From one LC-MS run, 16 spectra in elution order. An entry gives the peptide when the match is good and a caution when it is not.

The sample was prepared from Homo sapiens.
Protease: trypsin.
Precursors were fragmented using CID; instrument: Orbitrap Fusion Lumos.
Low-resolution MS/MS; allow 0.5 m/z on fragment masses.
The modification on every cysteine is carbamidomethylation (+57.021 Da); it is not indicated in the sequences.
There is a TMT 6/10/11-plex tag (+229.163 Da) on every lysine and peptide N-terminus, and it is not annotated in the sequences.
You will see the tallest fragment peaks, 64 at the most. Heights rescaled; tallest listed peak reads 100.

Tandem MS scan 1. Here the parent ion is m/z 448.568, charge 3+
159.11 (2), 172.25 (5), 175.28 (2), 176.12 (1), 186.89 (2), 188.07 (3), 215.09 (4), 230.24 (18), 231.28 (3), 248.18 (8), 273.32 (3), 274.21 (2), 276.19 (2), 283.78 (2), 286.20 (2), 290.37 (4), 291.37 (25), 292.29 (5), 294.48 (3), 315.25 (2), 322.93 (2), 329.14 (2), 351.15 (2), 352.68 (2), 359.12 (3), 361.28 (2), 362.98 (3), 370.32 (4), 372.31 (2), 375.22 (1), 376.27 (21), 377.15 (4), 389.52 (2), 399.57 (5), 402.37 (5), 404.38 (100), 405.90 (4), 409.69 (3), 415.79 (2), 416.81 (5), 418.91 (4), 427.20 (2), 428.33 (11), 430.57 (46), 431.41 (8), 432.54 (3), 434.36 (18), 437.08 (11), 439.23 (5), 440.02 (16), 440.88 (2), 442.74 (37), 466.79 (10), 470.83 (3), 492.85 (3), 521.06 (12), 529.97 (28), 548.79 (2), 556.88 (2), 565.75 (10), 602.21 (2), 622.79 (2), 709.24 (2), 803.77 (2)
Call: unassigned

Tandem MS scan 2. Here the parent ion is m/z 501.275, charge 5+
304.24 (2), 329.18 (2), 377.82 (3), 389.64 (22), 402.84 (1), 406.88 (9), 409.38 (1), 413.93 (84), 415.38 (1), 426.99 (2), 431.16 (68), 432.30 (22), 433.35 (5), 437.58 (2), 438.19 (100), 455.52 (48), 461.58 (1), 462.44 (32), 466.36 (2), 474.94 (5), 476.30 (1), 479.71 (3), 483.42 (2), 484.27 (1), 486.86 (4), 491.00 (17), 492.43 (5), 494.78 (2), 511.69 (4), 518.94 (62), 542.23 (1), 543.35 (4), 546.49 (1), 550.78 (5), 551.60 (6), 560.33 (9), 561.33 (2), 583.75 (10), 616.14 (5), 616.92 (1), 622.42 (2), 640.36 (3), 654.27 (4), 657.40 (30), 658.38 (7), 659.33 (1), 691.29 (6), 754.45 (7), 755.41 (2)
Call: no peptide assigned

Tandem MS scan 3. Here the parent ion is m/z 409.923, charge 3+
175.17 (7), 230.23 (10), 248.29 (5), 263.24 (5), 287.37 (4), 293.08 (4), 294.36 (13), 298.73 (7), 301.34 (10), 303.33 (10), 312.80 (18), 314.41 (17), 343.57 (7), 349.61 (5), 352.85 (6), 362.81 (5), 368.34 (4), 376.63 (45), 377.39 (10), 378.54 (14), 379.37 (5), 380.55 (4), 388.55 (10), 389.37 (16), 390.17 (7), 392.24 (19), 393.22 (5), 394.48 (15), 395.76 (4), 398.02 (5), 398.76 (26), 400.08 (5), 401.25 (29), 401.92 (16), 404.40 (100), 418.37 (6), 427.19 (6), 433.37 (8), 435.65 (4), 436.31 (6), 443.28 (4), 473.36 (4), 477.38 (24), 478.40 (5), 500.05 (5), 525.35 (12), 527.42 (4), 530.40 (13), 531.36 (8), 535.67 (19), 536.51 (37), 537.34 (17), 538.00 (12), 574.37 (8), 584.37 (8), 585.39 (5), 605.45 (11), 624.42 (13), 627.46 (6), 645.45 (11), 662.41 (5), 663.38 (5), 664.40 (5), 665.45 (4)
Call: RSQPPGK (50%); other (50%)
Ion assignments:
175.17 7 none
230.23 10 none
248.29 5 none
263.24 5 none
287.37 4 none
293.08 4 none
294.36 13 none
298.73 7 none
301.34 10 b3 2+
303.33 10 none
312.80 18 none
314.41 17 y4 2+
343.57 7 none
349.61 5 none
352.85 6 none
362.81 5 none
368.34 4 none
376.63 45 y1
377.39 10 none
378.54 14 y5 2+
379.37 5 none
380.55 4 none
388.55 10 none
389.37 16 b5-H2O 2+
390.17 7 none
392.24 19 none
393.22 5 none
394.48 15 none
395.76 4 none
398.02 5 none
398.76 26 none
400.08 5 none
401.25 29 none
401.92 16 none
404.40 100 none
418.37 6 none
427.19 6 none
433.37 8 y2
435.65 4 none
436.31 6 none
443.28 4 none
473.36 4 b2
477.38 24 none
478.40 5 none
500.05 5 none
525.35 12 none
527.42 4 none
530.40 13 y3
531.36 8 none
535.67 19 none
536.51 37 none
537.34 17 none
538.00 12 none
574.37 8 none
584.37 8 b3-NH3
585.39 5 none
605.45 11 none
624.42 13 none
627.46 6 y4
645.45 11 none
662.41 5 none
663.38 5 none
664.40 5 none
665.45 4 none

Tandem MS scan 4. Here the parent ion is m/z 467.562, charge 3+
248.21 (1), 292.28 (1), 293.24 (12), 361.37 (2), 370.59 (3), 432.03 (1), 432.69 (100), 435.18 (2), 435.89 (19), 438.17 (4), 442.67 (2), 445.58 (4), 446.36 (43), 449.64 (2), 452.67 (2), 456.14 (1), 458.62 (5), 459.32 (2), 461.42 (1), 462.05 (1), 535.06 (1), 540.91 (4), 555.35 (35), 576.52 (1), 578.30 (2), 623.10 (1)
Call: no peptide assigned

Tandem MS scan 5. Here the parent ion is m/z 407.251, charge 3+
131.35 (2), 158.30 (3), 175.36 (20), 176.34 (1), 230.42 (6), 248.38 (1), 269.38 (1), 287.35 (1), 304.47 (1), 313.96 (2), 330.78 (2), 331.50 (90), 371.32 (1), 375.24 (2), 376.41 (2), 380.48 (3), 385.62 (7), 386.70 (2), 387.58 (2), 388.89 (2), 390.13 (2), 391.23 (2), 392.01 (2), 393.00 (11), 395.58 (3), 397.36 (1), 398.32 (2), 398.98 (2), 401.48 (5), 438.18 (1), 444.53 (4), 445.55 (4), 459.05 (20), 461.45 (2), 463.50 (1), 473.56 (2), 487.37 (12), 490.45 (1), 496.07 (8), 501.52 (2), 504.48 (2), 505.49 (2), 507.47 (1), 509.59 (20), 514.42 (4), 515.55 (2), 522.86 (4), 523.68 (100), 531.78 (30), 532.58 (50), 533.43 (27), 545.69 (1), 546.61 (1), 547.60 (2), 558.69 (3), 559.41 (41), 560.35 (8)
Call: TRSTTLRR (35%); other (65%)
Ion assignments:
131.35 2 none
158.30 3 none
175.36 20 y1
176.34 1 none
230.42 6 none
248.38 1 none
269.38 1 none
287.35 1 none
304.47 1 none
313.96 2 none
330.78 2 none
331.50 90 y2 or b1
371.32 1 none
375.24 2 none
376.41 2 none
380.48 3 none
385.62 7 none
386.70 2 none
387.58 2 none
388.89 2 b5 2+
390.13 2 none
391.23 2 none
392.01 2 none
393.00 11 none
395.58 3 none
397.36 1 none
398.32 2 none
398.98 2 none
401.48 5 none
438.18 1 none
444.53 4 y3
445.55 4 none
459.05 20 none
461.45 2 none
463.50 1 none
473.56 2 none
487.37 12 b2
490.45 1 none
496.07 8 none
501.52 2 none
504.48 2 none
505.49 2 none
507.47 1 none
509.59 20 none
514.42 4 none
515.55 2 none
522.86 4 none
523.68 100 b7 2+
531.78 30 none
532.58 50 none
533.43 27 none
545.69 1 none
546.61 1 none
547.60 2 none
558.69 3 none
559.41 41 none
560.35 8 none

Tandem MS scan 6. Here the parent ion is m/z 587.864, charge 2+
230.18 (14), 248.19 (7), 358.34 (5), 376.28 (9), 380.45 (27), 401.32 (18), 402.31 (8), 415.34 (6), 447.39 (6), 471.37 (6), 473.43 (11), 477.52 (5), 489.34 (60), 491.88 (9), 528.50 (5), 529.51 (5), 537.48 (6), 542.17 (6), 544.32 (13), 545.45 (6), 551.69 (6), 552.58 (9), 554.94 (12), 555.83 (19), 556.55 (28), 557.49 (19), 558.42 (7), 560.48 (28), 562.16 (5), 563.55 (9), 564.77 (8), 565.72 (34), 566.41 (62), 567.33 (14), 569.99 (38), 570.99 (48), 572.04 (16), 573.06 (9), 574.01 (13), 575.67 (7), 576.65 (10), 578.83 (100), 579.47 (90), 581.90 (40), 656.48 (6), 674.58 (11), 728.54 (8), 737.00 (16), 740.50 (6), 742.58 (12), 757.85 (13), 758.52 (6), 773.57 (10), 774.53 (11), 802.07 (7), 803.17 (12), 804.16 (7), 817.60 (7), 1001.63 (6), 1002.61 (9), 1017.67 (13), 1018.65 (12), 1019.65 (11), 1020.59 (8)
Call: no reliable match

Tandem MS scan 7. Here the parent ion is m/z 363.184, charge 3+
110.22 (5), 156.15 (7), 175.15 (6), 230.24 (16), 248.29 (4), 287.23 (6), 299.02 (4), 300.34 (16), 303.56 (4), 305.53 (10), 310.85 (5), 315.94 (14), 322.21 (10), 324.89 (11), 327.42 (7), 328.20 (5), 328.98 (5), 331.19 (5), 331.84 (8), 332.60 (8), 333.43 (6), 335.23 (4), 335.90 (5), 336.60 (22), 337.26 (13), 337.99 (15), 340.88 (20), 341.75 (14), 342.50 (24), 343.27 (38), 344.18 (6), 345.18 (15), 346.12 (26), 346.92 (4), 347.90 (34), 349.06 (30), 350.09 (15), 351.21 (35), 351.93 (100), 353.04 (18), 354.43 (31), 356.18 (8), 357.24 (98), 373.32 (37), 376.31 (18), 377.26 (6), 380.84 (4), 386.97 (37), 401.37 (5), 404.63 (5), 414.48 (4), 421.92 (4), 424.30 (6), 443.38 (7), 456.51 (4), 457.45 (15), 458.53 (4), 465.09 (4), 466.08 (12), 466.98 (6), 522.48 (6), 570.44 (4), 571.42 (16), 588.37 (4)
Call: unassigned

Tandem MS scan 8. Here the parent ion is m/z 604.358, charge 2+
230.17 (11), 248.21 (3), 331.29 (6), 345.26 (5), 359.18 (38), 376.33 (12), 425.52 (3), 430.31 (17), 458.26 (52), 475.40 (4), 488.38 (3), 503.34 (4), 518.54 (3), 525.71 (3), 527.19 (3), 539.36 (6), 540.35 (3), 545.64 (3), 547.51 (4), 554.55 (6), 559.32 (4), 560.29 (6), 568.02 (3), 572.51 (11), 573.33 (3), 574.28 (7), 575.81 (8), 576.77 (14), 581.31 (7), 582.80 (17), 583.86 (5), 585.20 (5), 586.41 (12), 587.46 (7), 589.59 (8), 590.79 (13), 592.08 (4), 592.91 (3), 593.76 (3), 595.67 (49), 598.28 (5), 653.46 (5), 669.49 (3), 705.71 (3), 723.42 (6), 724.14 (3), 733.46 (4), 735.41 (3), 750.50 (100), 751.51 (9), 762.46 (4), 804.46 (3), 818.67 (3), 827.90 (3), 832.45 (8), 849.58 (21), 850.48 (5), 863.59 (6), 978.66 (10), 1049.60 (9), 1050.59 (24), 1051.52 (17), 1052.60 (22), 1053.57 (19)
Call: none found

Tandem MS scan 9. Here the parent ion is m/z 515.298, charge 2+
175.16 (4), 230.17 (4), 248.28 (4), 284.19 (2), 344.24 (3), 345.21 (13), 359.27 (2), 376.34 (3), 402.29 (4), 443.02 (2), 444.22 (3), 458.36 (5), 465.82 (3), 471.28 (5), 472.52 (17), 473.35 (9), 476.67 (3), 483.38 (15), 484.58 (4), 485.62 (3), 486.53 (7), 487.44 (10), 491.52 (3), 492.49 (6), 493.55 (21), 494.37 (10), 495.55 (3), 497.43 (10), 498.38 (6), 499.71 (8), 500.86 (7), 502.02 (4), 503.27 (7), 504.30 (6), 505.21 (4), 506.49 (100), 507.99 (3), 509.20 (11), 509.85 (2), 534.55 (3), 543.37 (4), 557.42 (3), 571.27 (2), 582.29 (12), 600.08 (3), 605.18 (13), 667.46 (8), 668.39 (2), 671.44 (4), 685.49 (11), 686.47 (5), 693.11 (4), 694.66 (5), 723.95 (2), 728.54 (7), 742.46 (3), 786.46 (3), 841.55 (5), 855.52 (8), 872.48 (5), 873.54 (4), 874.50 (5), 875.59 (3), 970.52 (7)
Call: EQALSPR (40%); other (60%)
Ion assignments:
175.16 4 y1
230.17 4 none
248.28 4 none
284.19 2 none
344.24 3 none
345.21 13 none
359.27 2 none
376.34 3 none
402.29 4 none
443.02 2 none
444.22 3 none
458.36 5 none
465.82 3 none
471.28 5 none
472.52 17 y4
473.35 9 none
476.67 3 none
483.38 15 none
484.58 4 none
485.62 3 none
486.53 7 none
487.44 10 b2
491.52 3 none
492.49 6 none
493.55 21 none
494.37 10 none
495.55 3 none
497.43 10 none
498.38 6 none
499.71 8 none
500.86 7 none
502.02 4 none
503.27 7 none
504.30 6 none
505.21 4 none
506.49 100 p-H2O 2+
507.99 3 none
509.20 11 none
509.85 2 none
534.55 3 none
543.37 4 y5
557.42 3 none
571.27 2 none
582.29 12 none
600.08 3 none
605.18 13 none
667.46 8 none
668.39 2 none
671.44 4 none
685.49 11 none
686.47 5 none
693.11 4 none
694.66 5 none
723.95 2 none
728.54 7 none
742.46 3 none
786.46 3 none
841.55 5 none
855.52 8 b6
872.48 5 none
873.54 4 none
874.50 5 none
875.59 3 none
970.52 7 none

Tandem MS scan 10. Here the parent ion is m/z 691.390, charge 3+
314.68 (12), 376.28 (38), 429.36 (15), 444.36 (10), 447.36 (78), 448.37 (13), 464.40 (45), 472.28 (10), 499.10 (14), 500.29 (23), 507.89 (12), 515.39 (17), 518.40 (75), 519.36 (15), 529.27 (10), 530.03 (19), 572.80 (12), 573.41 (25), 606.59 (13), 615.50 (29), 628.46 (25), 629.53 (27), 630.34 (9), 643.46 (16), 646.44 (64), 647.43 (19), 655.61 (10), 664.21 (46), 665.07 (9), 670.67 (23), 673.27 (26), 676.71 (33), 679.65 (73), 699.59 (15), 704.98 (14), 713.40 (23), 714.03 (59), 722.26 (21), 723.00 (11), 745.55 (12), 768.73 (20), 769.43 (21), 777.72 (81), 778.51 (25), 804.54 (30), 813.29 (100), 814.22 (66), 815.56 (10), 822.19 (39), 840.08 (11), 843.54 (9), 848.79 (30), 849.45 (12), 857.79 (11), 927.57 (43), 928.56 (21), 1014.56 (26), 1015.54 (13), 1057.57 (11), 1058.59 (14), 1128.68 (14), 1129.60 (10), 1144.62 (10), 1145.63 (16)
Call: RLEVPYVNGSVGGPSRR (55%); LTQIQESQVTSHNK isolated at M+1 (5%); other (40%)
More than one peptide fits the precursor and some of the fragments.
Ion assignments (best match):
314.68 12 b3 2+
376.28 38 none
429.36 15 none
444.36 10 none
447.36 78 none
448.37 13 none
464.40 45 none
472.28 10 none
499.10 14 none
500.29 23 none
507.89 12 none
515.39 17 y4
518.40 75 none
519.36 15 none
529.27 10 none
530.03 19 none
572.80 12 none
573.41 25 none
606.59 13 none
615.50 29 none
628.46 25 b3
629.53 27 b9 2+ or y6
630.34 9 none
643.46 16 none
646.44 64 none
647.43 19 none
655.61 10 none
664.21 46 none
665.07 9 none
670.67 23 none
673.27 26 y13 2+ or b10 2+
676.71 33 none
679.65 73 none
699.59 15 none
704.98 14 none
713.40 23 none
714.03 59 none
722.26 21 none
723.00 11 none
745.55 12 none
768.73 20 none
769.43 21 none
777.72 81 none
778.51 25 none
804.54 30 none
813.29 100 none
814.22 66 none
815.56 10 y8
822.19 39 none
840.08 11 none
843.54 9 none
848.79 30 none
849.45 12 none
857.79 11 none
927.57 43 none
928.56 21 none
1014.56 26 none
1015.54 13 none
1057.57 11 none
1058.59 14 none
1128.68 14 none
1129.60 10 none
1144.62 10 none
1145.63 16 none

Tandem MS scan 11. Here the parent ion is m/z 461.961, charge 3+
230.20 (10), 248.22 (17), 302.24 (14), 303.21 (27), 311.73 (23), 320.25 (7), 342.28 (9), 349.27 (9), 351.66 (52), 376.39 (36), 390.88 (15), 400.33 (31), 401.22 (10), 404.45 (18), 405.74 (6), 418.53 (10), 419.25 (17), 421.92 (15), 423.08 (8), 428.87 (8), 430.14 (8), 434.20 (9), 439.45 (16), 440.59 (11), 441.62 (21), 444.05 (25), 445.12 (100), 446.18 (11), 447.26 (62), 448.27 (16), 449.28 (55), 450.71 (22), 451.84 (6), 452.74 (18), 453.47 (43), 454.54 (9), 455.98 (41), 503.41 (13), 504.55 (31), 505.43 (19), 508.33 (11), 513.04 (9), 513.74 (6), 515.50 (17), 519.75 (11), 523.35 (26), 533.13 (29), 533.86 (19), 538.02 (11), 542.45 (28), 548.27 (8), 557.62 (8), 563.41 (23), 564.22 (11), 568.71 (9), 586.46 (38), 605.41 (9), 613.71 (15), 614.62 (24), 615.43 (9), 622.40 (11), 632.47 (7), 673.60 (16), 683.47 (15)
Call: unknown

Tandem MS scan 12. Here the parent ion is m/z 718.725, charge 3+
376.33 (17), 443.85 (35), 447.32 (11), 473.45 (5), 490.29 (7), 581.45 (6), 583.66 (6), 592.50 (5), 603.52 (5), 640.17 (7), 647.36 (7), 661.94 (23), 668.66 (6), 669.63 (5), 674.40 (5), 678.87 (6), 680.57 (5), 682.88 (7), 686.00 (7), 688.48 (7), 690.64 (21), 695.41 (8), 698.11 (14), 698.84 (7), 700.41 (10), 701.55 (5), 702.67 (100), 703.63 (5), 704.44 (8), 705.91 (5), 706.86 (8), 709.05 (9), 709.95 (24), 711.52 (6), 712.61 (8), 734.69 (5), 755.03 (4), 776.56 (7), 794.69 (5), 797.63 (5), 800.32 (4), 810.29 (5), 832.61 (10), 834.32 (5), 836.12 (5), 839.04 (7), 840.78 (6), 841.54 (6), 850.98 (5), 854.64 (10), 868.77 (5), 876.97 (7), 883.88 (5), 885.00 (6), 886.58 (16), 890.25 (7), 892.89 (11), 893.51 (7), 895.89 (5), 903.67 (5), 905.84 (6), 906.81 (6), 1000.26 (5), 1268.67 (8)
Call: no confident match

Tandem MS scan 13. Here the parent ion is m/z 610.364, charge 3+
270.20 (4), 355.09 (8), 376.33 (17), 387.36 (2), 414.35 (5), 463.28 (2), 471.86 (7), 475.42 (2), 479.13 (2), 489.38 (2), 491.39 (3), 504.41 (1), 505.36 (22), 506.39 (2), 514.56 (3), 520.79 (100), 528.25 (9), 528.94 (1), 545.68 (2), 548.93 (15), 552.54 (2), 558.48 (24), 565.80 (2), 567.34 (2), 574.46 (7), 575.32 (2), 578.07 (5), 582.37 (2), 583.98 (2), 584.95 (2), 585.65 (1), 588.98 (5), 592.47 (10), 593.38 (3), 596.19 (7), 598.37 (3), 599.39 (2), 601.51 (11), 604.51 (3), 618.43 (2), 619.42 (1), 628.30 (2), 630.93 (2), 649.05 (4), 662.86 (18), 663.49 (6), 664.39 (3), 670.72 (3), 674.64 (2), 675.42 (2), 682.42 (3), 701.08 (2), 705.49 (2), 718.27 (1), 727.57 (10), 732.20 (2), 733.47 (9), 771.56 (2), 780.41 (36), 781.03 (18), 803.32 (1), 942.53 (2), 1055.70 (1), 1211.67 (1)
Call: not identified

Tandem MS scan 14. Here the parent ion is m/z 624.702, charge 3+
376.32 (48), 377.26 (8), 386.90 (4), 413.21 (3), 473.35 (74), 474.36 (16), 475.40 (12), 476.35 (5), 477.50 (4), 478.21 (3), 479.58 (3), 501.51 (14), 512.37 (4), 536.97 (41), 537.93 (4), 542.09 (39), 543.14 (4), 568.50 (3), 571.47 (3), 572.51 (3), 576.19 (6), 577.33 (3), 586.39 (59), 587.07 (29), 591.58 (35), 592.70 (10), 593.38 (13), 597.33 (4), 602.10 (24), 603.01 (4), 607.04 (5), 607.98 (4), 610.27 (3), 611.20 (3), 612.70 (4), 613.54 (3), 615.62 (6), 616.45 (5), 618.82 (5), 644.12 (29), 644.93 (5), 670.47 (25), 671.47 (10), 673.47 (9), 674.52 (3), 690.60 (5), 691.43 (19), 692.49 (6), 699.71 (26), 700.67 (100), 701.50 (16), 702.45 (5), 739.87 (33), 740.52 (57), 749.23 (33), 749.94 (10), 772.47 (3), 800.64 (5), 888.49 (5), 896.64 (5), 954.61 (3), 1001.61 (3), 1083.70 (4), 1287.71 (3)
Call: SSEIEILAVDLPK (20%); NELSGALTGLTRVRR (15%); other (65%)
More than one peptide fits the precursor and some of the fragments.
Ion assignments (best match):
376.32 48 y1
377.26 8 y1 13C
386.90 4 none
413.21 3 none
473.35 74 y2
474.36 16 y2 13C
475.40 12 none
476.35 5 none
477.50 4 none
478.21 3 none
479.58 3 none
501.51 14 b7 2+
512.37 4 none
536.97 41 b8 2+
537.93 4 none
542.09 39 none
543.14 4 none
568.50 3 y3-H2O
571.47 3 none
572.51 3 none
576.19 6 none
577.33 3 none
586.39 59 y3 or b9 2+
587.07 29 none
591.58 35 none
592.70 10 none
593.38 13 none
597.33 4 none
602.10 24 none
603.01 4 none
607.04 5 none
607.98 4 none
610.27 3 none
611.20 3 none
612.70 4 none
613.54 3 none
615.62 6 none
616.45 5 none
618.82 5 none
644.12 29 b10 2+
644.93 5 none
670.47 25 y10 2+
671.47 10 none
673.47 9 none
674.52 3 none
690.60 5 none
691.43 19 b11-H2O 2+
692.49 6 none
699.71 26 none
700.67 100 b11 2+
701.50 16 none
702.45 5 none
739.87 33 b12-H2O 2+
740.52 57 none
749.23 33 b12 2+
749.94 10 none
772.47 3 none
800.64 5 y5
888.49 5 b6
896.64 5 none
954.61 3 none
1001.61 3 b7
1083.70 4 none
1287.71 3 none

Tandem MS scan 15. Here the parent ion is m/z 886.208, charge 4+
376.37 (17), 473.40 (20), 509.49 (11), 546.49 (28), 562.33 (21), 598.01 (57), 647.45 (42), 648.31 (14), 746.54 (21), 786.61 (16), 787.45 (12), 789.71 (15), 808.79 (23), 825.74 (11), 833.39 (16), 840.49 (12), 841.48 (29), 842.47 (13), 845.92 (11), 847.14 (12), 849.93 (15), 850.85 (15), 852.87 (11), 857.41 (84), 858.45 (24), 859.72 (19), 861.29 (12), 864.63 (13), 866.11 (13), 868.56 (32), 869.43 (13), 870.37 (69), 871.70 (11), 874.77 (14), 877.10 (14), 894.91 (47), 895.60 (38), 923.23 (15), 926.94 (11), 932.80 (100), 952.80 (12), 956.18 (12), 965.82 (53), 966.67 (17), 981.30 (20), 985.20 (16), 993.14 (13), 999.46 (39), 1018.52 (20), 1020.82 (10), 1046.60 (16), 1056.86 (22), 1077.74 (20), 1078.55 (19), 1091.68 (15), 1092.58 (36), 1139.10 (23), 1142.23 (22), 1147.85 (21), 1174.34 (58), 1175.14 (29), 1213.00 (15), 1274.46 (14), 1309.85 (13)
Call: none found

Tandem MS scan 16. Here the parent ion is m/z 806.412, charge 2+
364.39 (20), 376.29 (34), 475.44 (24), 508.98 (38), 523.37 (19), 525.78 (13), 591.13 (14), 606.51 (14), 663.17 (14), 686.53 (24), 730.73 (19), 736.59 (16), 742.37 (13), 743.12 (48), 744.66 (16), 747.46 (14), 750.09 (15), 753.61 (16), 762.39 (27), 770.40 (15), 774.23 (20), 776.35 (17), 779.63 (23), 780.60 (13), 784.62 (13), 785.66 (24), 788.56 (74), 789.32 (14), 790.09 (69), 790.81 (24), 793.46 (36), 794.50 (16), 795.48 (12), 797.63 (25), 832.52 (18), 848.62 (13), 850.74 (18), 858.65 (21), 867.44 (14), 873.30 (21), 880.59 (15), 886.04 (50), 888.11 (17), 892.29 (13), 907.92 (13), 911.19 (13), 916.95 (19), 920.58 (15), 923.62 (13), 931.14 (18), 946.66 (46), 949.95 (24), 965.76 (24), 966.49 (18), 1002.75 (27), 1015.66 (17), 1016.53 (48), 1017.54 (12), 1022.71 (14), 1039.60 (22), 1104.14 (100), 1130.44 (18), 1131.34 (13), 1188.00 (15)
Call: unknown